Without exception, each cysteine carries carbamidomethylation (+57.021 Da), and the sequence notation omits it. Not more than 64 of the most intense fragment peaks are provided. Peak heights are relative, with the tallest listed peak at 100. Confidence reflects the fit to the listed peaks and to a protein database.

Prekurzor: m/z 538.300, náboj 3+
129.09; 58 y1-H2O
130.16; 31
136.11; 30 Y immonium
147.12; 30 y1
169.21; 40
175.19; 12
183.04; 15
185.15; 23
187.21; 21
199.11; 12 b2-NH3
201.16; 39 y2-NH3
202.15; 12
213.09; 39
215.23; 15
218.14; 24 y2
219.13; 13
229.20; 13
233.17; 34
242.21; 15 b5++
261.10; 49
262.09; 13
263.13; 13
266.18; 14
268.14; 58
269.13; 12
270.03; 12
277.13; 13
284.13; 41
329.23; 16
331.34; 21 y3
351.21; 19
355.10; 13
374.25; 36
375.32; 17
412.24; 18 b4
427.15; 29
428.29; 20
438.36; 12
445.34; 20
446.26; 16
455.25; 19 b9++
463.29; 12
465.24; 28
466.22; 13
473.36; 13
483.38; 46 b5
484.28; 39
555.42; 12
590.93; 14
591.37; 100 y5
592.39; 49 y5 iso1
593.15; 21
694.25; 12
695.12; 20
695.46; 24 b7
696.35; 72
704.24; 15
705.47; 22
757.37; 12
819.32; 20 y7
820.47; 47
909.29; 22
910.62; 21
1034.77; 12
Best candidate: KSPVAPDVDLPYLAK - 0.99
Modifications: none; Molecular formula: C75H121N17O22; Matched intensity: 32%; Source protein: Cell division cycle protein 48 (AB1Y20_016926, A0AB34ICJ4); Position in protein: 636-650; Neutral mass: 1611.878 Da; Order not fixed by the main ion series: K1-V4, P6-D7, P11-Y12

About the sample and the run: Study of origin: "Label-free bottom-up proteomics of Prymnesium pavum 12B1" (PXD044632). Species sampled: Prymnesium parvum. Bottom-up label-free proteomics of the haptophyte alga Prymnesium parvum strain 12B1, aimed at finding tryptic peptides that confirm expression of the putative giant PKZILLA polyketide synthase proteins. One cell pellet was digested and injected three times as technical replicates. Conditions of this sample: strain: 12B1; material: lyophilized cell pellet; extract: tryptic peptides (urea/SDS lysate). The enzyme used for digestion was trypsin. The peptide ions were fragmented by HCD; the mass spectrometer was Orbitrap Fusion. MS2 resolution: low (0.5 m/z tolerance).